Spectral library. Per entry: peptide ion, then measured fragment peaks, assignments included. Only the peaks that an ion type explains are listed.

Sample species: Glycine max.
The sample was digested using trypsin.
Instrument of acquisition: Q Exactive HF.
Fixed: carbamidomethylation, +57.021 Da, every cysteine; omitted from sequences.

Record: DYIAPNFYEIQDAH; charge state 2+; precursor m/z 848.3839
• 120.0804[11%] F immonium
• 136.0753[19%] Y immonium
• 156.0766[19%] y1
• 184.1069[3%] internal PN-28
• 212.1024[24%] internal PN
• 227.1133[11%] y2
• 242.1488[2%] internal IQ
• 251.1022[80%] a2
• 279.0969[100%] b2
• 293.1136[2%] internal YE
• 315.1309[2%] internal QDA
• 342.1406[9%] y3
• 359.1693[18%] internal PNF
• 364.1864[2%] a3
• 374.1674[2%] b3-18
• 392.1805[30%] b3
• 425.1847[2%] internal NFY
• 430.2063[2%] internal APNF
• 452.1911[4%] y4-18
• 453.1754[9%] y4-17
• 463.2205[2%] b4
• 470.1971[15%] y4
• 522.2303[6%] internal PNFY
• 554.2269[2%] internal NFYE
• 583.2800[14%] y5
• 617.2787[3%] y10(2+)
• 617.7807[3%] y10(2+) isotope
• 651.2776[14%] internal PNFYE
• 694.3170[3%] y6-18
• 712.3315[7%] y6
• 764.3572[3%] internal PNFYEI
• 875.3921[10%] y7
• 1022.4639[11%] y8
• 1233.5525[23%] y10
• 1304.5984[4%] y11
Est. probability: 0.99

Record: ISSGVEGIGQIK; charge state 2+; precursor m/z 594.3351
• 84.0450[3%] E-18 immonium
• 84.0813[5%] K-17 immonium
• 86.0969[100%] L/I immonium
• 101.0714[2%] Q immonium
• 102.0554[7%] E immonium
• 129.1022[10%] y1-18
• 130.0861[4%] y1-17
• 143.1174[3%] internal GI-28
• 147.0763[2%] internal SS-28
• 147.1126[7%] y1
• 171.1129[2%] internal GI
• 173.1284[16%] a2
• 175.0712[2%] internal SS
• 183.1125[10%] b2-18
• 186.0870[5%] internal GQ
• 201.1231[46%] b2
• 211.1079[3%] internal VE-18
• 214.0819[4%] internal SSG-18
• 226.1184[5%] internal SGV-18
• 229.1178[10%] internal VE
• 232.0926[3%] internal SSG
• 244.1294[3%] internal SGV
• 260.1959[5%] y2
• 270.1428[3%] b3-18
• 299.1727[3%] internal IGQ
• 300.1536[2%] internal EGI
• 331.1600[4%] internal SSGV
• 345.1768[2%] b4
• 356.1938[3%] internal GIGQ
• 371.2295[2%] y3-17
• 388.2552[3%] y3
• 445.2763[17%] y4
• 558.3644[3%] y5
• 615.3819[16%] y6
• 726.4119[6%] y7-18
• 744.4230[16%] y7
• 843.4860[3%] y8
• 900.5117[6%] y9
• 987.5433[10%] y10
• 1074.5753[10%] y11
Est. probability: 0.99

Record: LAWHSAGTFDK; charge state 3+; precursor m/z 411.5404
• 86.0969[100%] L/I immonium
• 88.0396[3%] D immonium
• 110.0716[40%] H immonium
• 120.0809[16%] F immonium
• 129.1022[15%] y1-18
• 130.0863[15%] y1-17
• 131.0814[3%] internal SA-28
• 147.1126[18%] y1
• 157.1335[17%] a2
• 159.0767[2%] internal SA
• 159.0920[10%] W immonium
• 185.1284[6%] b2
• 225.0980[7%] internal HS
• 230.1284[8%] internal AW-28
• 244.1296[2%] y2-18
• 258.1231[4%] internal AW
• 262.1395[14%] y2
• 263.1021[2%] internal FD
• 296.1490[2%] internal WH-28
• 317.1449[2%] internal SAGT
• 324.1459[13%] internal WH
• 395.1817[8%] internal AWH
• 409.2088[6%] y3
• 422.7012[7%] y8-18(2+)
• 431.7056[16%] y8(2+)
• 482.2121[2%] internal AWHS
• 515.7411[2%] y9-18(2+)
• 516.2311[5%] y9-17(2+)
• 524.7431[2%] y9(2+)
• 560.2632[2%] y10(2+)
• 567.2754[6%] y5
• 638.3112[8%] y6
• 707.3305[3%] y7-18
• 725.3449[23%] y7
• 844.3915[2%] y8-18
• 862.4022[7%] y8
Est. probability: 0.99

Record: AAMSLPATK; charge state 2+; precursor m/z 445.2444
• 70.0659[20%] P immonium
• 74.0608[8%] T immonium
• 84.0813[16%] K-17 immonium
• 86.0968[100%] L/I immonium
• 104.0531[66%] M immonium
• 115.0866[47%] a2
• 129.1021[21%] y1-18
• 130.0861[10%] y1-17
• 141.1022[3%] internal PA-28
• 143.0813[26%] b2
• 147.1126[19%] y1
• 169.0971[6%] internal PA
• 173.1286[3%] internal SL-28
• 175.0900[7%] internal AM-28
• 191.0841[3%] internal MS-28
• 201.0692[2%] internal MS-18
• 201.1232[4%] internal SL
• 203.0850[1%] internal AM
• 211.1442[1%] internal LP
• 219.0793[4%] internal MS
• 230.1495[4%] y2-18
• 248.1599[14%] y2
• 252.1348[3%] internal PAT-18
• 270.1441[10%] internal PAT
• 274.1221[1%] b3
• 319.1977[3%] y3
• 374.2065[1%] y7(2+)
• 398.2383[6%] y4-18
• 416.2487[55%] y4
• 529.3385[7%] y5
• 616.3649[24%] y6
• 747.4068[7%] y7
Est. probability: 0.99

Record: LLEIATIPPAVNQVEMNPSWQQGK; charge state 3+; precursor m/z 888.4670
• 185.0908[4%] internal PS
• 185.1282[5%] internal IA
• 195.1120[4%] internal PP
• 197.1278[12%] internal TI-18
• 199.1806[43%] a2
• 200.1390[7%] internal QV-28
• 201.1225[11%] internal VE-28
• 204.1344[24%] y2
• 211.1059[3%] internal VE-18
• 215.1387[21%] internal TI
• 227.1752[54%] b2
• 228.1340[4%] internal QV
• 229.1179[4%] internal VE
• 243.1082[15%] internal NQ
• 243.1343[27%] internal LE
• 266.1499[25%] internal PPA
• 268.1654[30%] internal PAV
• 286.1755[7%] internal IAT
• 315.1661[17%] y3-17
• 328.2235[7%] a3
• 332.1934[26%] y3
• 338.2087[3%] b3-18
• 342.1773[6%] internal VNQ
• 356.2183[70%] b3
• 365.2184[41%] internal PPAV
• 409.2444[4%] internal TIPP
• 415.7135[5%] y7(2+)
• 427.2586[24%] internal LEIA
• 442.2423[14%] y4-18
• 443.2260[30%] y4-17
• 460.2523[24%] y4
• 469.3034[24%] b4
• 479.2606[30%] internal PPAVN
• 499.2293[12%] internal PSWQ
• 540.3424[7%] b5
• 607.3212[53%] internal PPAVNQ
• 613.3920[5%] a6
• 623.3754[71%] b6-18
• 627.2913[12%] internal PSWQQ
• 641.3874[23%] b6
• 646.3320[23%] y5
• 733.3616[16%] y6
• 736.4588[34%] b7-18
• 812.4006[5%] y7-18
• 813.3950[7%] y7-17
• 830.4150[100%] y7
• 927.4388[6%] y8-17
• 944.4585[40%] y8
• 946.9562[13%] y17-17(2+)
• 955.4640[80%] y17(2+)
• 1075.4990[14%] y9
• 1204.5437[40%] y10
• 1303.6178[13%] y11
Est. probability: 0.99